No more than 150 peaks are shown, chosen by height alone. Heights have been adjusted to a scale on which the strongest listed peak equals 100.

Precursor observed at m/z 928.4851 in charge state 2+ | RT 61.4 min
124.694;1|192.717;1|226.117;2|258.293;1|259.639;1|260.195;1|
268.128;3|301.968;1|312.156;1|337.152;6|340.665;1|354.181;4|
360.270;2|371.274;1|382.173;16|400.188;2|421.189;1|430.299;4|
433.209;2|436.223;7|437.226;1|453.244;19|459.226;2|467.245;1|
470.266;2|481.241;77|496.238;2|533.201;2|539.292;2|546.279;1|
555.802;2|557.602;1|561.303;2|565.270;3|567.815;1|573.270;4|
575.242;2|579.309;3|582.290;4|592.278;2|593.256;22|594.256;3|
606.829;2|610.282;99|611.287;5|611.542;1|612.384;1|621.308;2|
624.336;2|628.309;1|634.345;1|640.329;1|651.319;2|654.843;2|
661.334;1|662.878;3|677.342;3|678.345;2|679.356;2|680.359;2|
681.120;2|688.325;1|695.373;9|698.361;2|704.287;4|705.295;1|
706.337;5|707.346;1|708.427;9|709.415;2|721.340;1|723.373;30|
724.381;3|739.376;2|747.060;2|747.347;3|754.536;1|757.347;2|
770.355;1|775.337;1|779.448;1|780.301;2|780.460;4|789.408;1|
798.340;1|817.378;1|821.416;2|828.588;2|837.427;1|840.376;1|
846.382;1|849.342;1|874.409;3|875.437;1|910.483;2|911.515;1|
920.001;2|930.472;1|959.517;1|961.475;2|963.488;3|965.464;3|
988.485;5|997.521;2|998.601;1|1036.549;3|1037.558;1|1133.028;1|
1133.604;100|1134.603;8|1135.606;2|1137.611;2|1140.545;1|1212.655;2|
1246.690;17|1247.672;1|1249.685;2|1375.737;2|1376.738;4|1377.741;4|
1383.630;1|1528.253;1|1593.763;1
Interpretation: [Gln->pyro-Glu]-QVGNVEIPQEAFMAVLK
Confidence: secure, 99%
Modified residues: cyclisation to pyroglutamate on the N-terminus; Molecular formula: C84H134N20O25S; Monoisotopic mass: 1854.9550 Da; Precursor error: +0.4 ppm; Backbone bonds with an ion: 9 of 16; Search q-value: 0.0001; Observed mass: 1854.956 Da
Explained peaks: y2 (260.195), y4 (430.299), y7 (779.448), y9 (1036.549), y10 (1133.604), y11 (1246.690), y12 (1375.737), b3 (268.128), b4 (382.173), b5 (481.241), b6 (610.282), b7 (723.373), y12-H2O^2+ (679.356), b6-H2O (592.278), b6-NH3 (593.256), b7-NH3 (706.337), b9-H2O (930.472), a5 (453.244), a6 (582.290), a7 (695.373), internal PQ (226.117), internal AFMA (421.189), internal PQEAF (573.270), b6-NH3 isotope (594.256), b6 isotope (611.287), b7-NH3 isotope (707.346), b7 isotope (724.381), y9 isotope (1037.558), y10 isotope (1134.603), y10 2nd isotope (1135.606), y12 isotope (1376.738), y12 2nd isotope (1377.741)

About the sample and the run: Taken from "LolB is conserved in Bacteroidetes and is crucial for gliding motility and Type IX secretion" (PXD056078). The analysed material came from Flavobacterium johnsoniae. The enzyme used for digestion was trypsin. Spectra were acquired on timsTOF Pro.